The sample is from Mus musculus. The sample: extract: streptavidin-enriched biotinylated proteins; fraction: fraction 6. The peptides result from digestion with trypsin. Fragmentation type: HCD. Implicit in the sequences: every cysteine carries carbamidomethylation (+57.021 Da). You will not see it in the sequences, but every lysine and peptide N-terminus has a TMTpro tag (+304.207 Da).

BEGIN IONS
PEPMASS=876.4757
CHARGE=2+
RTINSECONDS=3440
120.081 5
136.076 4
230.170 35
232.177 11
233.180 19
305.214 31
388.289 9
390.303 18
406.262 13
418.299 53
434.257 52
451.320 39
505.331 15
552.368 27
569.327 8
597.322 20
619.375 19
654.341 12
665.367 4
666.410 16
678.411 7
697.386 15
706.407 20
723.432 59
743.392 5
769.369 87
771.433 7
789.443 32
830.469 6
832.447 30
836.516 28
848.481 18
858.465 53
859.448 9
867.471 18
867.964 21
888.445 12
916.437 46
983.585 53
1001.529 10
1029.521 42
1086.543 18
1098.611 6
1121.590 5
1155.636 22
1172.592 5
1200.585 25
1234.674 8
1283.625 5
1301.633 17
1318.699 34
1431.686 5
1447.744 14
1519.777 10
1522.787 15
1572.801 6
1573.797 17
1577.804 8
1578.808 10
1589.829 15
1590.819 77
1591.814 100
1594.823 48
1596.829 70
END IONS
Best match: EYGDFLGNTK - confident, 99%
Mods: only the fixed ones
Elemental formula: C67[13C]14H124N14[15N]4O24
Monoisotopic mass: 1750.9387 Da
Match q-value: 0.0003
Source protein: Proton-coupled zinc antiporter SLC30A9, mitochondrial (Slc30a9, Q5IRJ6)
Organism: Mus musculus
Observed mass: 1750.937 Da
Order not shown by the fragments: none
Fragment annotation:
ion	m/z
y1	451.320
y2	552.368
y3	666.410
y4	723.432
y5	836.516
y6	983.585
y7	1098.611
y8	1155.636
y9	1318.699
b1	434.257
b2	597.322
b3	654.341
b4	769.369
b5	916.437
b6	1029.521
b7	1086.543
b8	1200.585
b9	1301.633
y4-NH3	706.407
b9-H2O	1283.625
a1	406.262
a2	569.327
a5	888.445
a6	1001.529
a8	1172.592
parent-H2O++	867.471
parent-NH3++	867.964
immonium F	120.081
immonium Y	136.076
intact tag	305.214